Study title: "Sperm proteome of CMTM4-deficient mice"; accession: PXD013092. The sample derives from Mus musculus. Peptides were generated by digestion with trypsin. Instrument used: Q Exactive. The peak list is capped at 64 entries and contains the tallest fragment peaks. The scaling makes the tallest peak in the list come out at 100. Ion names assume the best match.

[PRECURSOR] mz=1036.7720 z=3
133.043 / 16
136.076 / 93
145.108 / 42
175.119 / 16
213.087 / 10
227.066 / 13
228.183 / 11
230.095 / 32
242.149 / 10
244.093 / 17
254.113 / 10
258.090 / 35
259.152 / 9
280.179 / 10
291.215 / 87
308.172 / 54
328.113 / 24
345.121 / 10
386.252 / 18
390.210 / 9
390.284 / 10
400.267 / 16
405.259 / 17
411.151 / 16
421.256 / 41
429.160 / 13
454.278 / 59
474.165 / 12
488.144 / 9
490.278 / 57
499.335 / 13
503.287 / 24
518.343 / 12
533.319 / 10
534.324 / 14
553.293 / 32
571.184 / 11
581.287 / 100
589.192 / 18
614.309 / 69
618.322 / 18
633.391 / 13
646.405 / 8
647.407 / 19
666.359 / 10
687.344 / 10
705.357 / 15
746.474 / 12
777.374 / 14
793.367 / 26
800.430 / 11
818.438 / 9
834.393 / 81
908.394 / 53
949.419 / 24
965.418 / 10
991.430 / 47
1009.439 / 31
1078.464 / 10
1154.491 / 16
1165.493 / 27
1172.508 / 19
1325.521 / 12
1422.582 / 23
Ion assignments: 133.043 is imm(C(cam)) | 136.076 is imm(Y) | 145.108 is intact tag | 213.087 is internal PD | 230.095 is internal C[+57.0215]P-CO | 242.149 is internal LQ | 244.093 is internal QD | 258.090 is internal C[+57.0215]P | 280.179 is a1 | 291.215 is y1 | 308.172 is b1 | 328.113 is internal PDD | 345.121 is internal PC[+57.0215]S | 421.256 is b2 | 429.160 is internal PDDT | 454.278 is y2 | 474.165 is internal PC[+57.0215]SE | 488.144 is internal C[+57.0215]PDD | 553.293 is a3 | 581.287 is b3 | 589.192 is internal PC[+57.0215]SED | 614.309 is y3 | 777.374 is y4 | 793.367 is b5 | 834.393 is y5 | 908.394 is b6 | 949.419 is y6 | 991.430 is b7-H2O | 1009.439 is b7 | 1078.464 is y7 | 1154.491 is b8-H2O | 1165.493 is y8 | 1172.508 is b8 | 1325.521 is y9 | 1422.582 is y10
Matches:
- [+144.1021]-YIC[+57.0215]PDDTYLQDGTPC[+57.0215]SEDGYC[+57.0215]YK[+144.1021]: 99%
Modifications: an iTRAQ 4-plex tag on the N-terminus, carbamidomethylation on C3, carbamidomethylation on C15, carbamidomethylation on C21 and an iTRAQ 4-plex tag on K23
Elemental formula: C128[13C]6H194N30[15N]2O47S3
Calculated monoisotopic mass: 3107.3078 Da
Mass error: -4.4 ppm
Explained intensity: 74%
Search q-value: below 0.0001
Protein: A disintegrin and metallopeptidase domain 6B (Adam6b, Q6IMH7)
Location: 494-516